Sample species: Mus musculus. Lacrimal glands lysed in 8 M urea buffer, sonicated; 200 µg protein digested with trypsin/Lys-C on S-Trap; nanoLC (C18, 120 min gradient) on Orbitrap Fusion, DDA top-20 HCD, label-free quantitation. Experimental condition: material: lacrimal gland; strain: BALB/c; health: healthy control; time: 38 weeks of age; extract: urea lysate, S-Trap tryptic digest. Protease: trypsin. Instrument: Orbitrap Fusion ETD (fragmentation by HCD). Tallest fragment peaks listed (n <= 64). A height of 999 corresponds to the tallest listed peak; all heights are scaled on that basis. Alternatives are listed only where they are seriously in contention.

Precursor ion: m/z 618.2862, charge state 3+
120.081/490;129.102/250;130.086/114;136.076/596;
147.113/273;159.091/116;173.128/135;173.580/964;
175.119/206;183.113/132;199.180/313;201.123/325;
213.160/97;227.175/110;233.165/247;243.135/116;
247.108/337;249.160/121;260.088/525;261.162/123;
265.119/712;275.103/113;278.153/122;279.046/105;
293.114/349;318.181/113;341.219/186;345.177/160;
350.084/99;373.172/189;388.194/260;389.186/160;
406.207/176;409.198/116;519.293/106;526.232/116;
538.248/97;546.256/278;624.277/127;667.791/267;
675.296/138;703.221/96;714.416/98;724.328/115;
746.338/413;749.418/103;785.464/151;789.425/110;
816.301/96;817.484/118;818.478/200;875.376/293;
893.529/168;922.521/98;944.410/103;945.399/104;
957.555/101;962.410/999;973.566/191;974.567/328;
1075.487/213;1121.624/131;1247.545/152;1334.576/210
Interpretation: EYLLSGDISEAEHC[Methylthio]LK, probability 99%
Modifications: methylthio (MMTS) blocking on C14
Monoisotopic mass: 1851.8383 Da
Mass error: -0.8 ppm
Matched intensity: 56%
Bond coverage: 12 of 15
Protein match: Programmed cell death protein 4 (Pdcd4, Q61823)
Location: 337-352
Neutral mass: 1851.837 Da
Stretches of unproven order: E1-Y2, G6-D7, C14-L15
Fragment annotation: 147.113 y1+ +K, 409.198 y3+ +C[Methylthio]L, 546.256 y4+ +H, 675.296 y5+ +E, 746.338 y6+ +A, 875.376 y7+ +E, 962.410 y8+ +S, 1075.487 y9+ +I, 538.248 y9++, 1247.545 y11+ +GD, 624.277 y11++, 1334.576 y12+ +S, 667.791 y12++, 724.328 y13++ +L, 293.114 b2+ +EY, 129.102 y1-H2O+, 130.086 y1-NH3+, 944.410 y8-H2O+, 275.103 b2-H2O+, 388.194 b3-H2O+, 265.119 a2+, 173.128 internal LS-CO, 183.113 internal LS-H2O, 199.180 internal LL-CO, 201.123 internal LS, 227.175 internal LL, 260.088 internal SGD, 373.172 internal LSGD, 136.076 imm. Y